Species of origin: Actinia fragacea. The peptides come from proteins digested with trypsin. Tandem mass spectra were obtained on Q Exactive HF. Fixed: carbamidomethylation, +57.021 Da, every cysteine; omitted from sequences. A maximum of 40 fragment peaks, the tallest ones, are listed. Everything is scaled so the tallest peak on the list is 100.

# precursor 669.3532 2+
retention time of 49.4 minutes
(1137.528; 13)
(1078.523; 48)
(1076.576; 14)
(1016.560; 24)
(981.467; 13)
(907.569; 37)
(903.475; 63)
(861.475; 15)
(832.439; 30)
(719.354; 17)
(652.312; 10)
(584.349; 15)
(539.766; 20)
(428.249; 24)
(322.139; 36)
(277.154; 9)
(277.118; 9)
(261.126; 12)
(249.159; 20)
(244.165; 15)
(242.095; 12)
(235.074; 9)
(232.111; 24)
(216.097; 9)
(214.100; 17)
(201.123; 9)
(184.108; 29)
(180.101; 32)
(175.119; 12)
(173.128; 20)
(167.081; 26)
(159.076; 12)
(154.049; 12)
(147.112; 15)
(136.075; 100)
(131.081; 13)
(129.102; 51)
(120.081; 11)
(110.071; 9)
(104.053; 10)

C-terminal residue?
Lysine [K].

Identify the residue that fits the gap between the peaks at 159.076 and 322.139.
They sit 163.063 apart, and that matches tyrosine (Y) (residue mass 163.063).

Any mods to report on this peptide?
None to report.

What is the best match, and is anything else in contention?
SAYLALNTELDK
P(correct): 99%

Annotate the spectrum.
{"147.11": "y1", "719.35": "y6", "832.44": "y7", "903.48": "y8", "1016.56": "y9", "159.08": "b2", "322.14": "b3", "129.10": "y1-H2O", "131.08": "a2", "136.08": "imm Y"}

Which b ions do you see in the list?
b2 and b3.

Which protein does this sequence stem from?
Glucose-6-phosphate 1-dehydrogenase (LOC116289479, A0A6P8HAY2, Actinia tenebrosa), residues 133 to 144.

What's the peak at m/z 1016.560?
The ion y9 accounts for m/z 1016.560: the last 9 residues (LALNTELDK), charge 1+.

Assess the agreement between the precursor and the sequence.
The expected m/z is 669.3510, making the error +3.3 ppm.